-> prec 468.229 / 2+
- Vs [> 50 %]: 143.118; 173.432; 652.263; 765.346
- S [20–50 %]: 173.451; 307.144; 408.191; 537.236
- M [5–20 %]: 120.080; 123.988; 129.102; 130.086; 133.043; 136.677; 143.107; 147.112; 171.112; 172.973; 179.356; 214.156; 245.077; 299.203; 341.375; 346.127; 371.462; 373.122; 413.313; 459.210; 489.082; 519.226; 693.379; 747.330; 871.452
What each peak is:
y1 +K: 147.112
y2 +C[Carbamidomethyl]: 307.144
y3 +T: 408.191
y4 +E: 537.236
y5 +D: 652.263
y6 +L: 765.346
b2 +GL: 171.112
y1-18: 129.102
y1-17: 130.086
y4-18: 519.226
y6-18: 747.330
a2: 143.118
internal DE: 245.077
internal DET: 346.127
internal LDET: 459.210
C(cam) immonium: 133.043
Best hit: GLLDETC[Carbamidomethyl]K, 0.99
Mods: carbamidomethylation on C7
Theoretical neutral mass: 934.4430 Da
Intensity explained: 69%
Protein match: Leucine-rich repeat and coiled-coil domain-containing protein 1 (Lrrcc1, Q69ZB0)
Protein's organism: Mus musculus
Stretches of unproven order: G1-L2

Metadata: Organism(s): Mus musculus. Peptides were generated by digestion with trypsin. The experiment used HCD for fragmentation.